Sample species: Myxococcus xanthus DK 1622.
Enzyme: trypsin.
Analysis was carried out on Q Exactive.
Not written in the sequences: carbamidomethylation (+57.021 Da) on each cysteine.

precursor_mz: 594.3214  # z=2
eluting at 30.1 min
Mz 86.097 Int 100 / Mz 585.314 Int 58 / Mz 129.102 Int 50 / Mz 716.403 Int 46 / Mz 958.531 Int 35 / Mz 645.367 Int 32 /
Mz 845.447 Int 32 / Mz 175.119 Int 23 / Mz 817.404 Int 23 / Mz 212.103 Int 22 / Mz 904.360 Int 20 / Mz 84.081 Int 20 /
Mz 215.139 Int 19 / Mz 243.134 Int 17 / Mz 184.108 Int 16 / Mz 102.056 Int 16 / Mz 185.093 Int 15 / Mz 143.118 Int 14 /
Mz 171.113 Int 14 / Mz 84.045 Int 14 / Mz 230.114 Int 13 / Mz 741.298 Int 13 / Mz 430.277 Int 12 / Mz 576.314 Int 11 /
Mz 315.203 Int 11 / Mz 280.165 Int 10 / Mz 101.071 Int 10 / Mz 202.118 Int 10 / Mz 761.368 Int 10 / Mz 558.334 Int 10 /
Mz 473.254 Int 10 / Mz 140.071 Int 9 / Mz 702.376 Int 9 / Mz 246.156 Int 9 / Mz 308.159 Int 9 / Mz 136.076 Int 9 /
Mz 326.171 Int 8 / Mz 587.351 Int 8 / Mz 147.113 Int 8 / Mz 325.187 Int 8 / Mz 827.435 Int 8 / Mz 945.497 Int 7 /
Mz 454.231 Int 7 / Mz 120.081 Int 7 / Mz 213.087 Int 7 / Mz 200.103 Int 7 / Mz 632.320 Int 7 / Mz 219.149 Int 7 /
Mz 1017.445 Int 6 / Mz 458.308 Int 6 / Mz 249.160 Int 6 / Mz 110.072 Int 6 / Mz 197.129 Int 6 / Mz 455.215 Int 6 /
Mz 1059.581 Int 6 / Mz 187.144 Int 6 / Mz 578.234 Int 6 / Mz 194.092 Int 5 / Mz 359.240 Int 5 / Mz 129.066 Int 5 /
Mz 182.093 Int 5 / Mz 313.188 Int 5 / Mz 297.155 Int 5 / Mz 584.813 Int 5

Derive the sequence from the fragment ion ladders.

With a charge of 2+, the precursor at m/z 594.3214 amounts to 1186.628 Da as a neutral molecule.

y fragments, read from the C-terminus, starting with one water and one proton (19.018):
y1 175.119: +156.101 = R
y2 246.156: +71.037 = A
y3 359.240: +113.084 = L/I
y4 430.277: +71.037 = A
y5 558.334: +128.057 = Q
y6 645.367: +87.033 = S
y7 716.403: +71.036 = A
y8 845.447: +129.044 = E
y9 958.531: +113.084 = L/I
y10 1059.581: +101.050 = T
Interval from the last y ion to the full peptide (MH+): 128.05 = Q

Calculated mass 1186.631 Da; matched peptide QTLEASQALAR. The mass differences alone cannot distinguish L from I.

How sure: confident, 99%
Identified fragments: 86.097: imm(L/I); 585.314: prec-H2O(2+); 716.403: y7; 958.531: y9; 645.367: y6; 845.447: y8; 175.119: y1; 212.103: b2-H2O; 215.139: TL internal; 243.134: LE internal; 102.056: imm(E); 84.045: imm(E-H2O); 230.114: b2; 430.277: y4; 315.203: a3; 101.071: a1; 202.118: a2; 558.334: y5; 246.156: y2; 326.171: b3-NH3; 325.187: b3-H2O; 827.435: y8-H2O; 454.231: b4-H2O; 213.087: b2-NH3; 200.103: QA internal; 197.129: TL-H2O internal; 455.215: b4-NH3; 1059.581: y10; 187.144: TL-CO internal; 359.240: y3; 313.188: QAL internal